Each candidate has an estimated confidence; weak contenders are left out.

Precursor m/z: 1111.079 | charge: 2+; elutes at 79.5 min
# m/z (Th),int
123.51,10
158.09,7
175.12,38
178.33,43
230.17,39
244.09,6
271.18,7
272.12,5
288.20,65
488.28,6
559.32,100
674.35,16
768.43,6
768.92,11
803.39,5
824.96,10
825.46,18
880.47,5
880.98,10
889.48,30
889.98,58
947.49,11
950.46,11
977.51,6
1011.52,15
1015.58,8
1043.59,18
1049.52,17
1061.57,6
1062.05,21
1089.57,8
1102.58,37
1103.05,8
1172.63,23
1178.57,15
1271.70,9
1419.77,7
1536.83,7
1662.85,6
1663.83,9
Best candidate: VTQDELK[TMT6plex]EVFEDAAEIR (very high, 99%)
Modifications: a TMT 6/10/11-plex tag on K7; Cleavages seen: 11 of 16; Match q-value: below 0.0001; From protein: Nucleolin (NCL, P19338); Observed mass: 2220.143 Da; Residues whose order the peaks leave open: V1-D4, L6-K7, A14-E15
Matched peaks: 158.09 -> y1-NH3, 175.12 -> y1, 230.17 -> cleaved tag, 244.09 -> int QD, 271.18 -> y2-NH3, 272.12 -> int AAE, 288.20 -> y2, 488.28 -> y4, 559.32 -> y5, 674.35 -> y6, 803.39 -> y7, 824.96 -> y12^2+, 825.46 -> y12^2+ M+1, 880.47 -> y13-H2O^2+, 880.98 -> y13-NH3^2+, 889.48 -> y13^2+, 889.98 -> y13^2+ M+1, 950.46 -> y8, 1043.59 -> b7, 1049.52 -> y9, 1102.58 -> p-NH3^2+, 1172.63 -> b8, 1178.57 -> y10, 1271.70 -> b9, 1662.85 -> b12

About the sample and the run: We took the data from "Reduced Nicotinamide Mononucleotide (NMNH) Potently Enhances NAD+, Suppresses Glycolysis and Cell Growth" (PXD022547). Sample from Homo sapiens. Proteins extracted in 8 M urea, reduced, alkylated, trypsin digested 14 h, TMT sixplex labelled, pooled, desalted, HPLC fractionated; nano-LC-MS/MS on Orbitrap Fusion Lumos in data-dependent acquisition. Sample conditions: material: cultured cells. The peptides come from proteins digested with trypsin. MS instrument: Orbitrap Fusion Lumos | fragmentation: HCD.